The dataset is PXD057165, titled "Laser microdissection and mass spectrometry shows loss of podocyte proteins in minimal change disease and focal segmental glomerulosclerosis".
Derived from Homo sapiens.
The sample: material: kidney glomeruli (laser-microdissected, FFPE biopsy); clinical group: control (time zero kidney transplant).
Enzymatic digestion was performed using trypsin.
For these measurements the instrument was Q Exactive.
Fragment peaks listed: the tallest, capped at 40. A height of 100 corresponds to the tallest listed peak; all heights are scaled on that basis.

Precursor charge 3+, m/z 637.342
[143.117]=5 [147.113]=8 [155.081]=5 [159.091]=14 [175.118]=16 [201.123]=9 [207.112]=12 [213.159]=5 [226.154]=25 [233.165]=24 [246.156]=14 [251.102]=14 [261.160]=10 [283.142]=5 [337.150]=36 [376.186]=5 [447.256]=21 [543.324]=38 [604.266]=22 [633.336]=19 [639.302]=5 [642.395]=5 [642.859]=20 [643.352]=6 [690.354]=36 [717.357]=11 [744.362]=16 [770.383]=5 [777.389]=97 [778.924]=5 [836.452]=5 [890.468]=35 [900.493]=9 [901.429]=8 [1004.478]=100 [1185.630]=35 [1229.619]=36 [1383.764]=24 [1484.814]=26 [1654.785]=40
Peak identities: 175.118 y1 +R, 543.324 y5, 642.395 y6 +V, 1185.630 y10, 642.859 y11(2+) +V, 1383.764 y12 +V, 1484.814 y13 +T, 337.150 b3-18, 447.256 int(TVVF)
Best candidate: EPQATVVFTTH(cam)VPTLGR (doubtful)